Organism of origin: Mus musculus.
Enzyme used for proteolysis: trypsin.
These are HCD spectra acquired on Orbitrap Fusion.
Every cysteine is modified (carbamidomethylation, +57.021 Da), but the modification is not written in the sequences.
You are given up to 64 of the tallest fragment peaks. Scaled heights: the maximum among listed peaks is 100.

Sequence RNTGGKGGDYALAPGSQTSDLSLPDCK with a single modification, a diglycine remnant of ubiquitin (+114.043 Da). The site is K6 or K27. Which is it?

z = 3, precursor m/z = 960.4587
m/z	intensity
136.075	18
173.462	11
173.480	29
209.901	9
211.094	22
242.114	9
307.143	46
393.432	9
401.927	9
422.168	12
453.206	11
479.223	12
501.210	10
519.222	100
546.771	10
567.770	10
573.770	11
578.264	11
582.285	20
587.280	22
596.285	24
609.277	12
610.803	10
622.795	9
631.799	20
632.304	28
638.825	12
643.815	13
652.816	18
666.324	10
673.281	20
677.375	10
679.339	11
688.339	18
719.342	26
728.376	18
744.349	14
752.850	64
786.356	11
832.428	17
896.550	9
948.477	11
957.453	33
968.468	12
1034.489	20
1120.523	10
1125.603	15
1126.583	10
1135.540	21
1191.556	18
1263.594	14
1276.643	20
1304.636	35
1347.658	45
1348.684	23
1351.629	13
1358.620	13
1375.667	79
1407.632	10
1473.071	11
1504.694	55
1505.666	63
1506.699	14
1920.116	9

The location is K6: RNTGGK(gg)GGDYALAPGSQTSDLSLPDCK. The ions y4 at 519.222, y14++ at 752.850 and b13 at 1375.667 fit K6 and not K27.

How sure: 0.99
Fragment annotation:
* 136.075 = imm. Y
* 242.114 = int(PGS)
* 307.143 = y2
* 422.168 = y3
* 479.223 = b9++
* 501.210 = y4-H2O
* 519.222 = y4
* 587.280 = b11-H2O++
* 596.285 = b11++
* 632.304 = y5
* 643.815 = b12-H2O++
* 652.816 = b12++
* 679.339 = b13-H2O++
* 688.339 = b13++
* 719.342 = y6
* 728.376 = b6
* 744.349 = y14-NH3++
* 752.850 = y14++
* 832.428 = y7
* 957.453 = b9
* 1034.489 = y9
* 1120.523 = b10
* 1135.540 = y10
* 1191.556 = b11
* 1263.594 = y11
* 1276.643 = a12
* 1304.636 = b12
* 1358.620 = b13-NH3
* 1375.667 = b13
* 1407.632 = y13
* 1504.694 = y14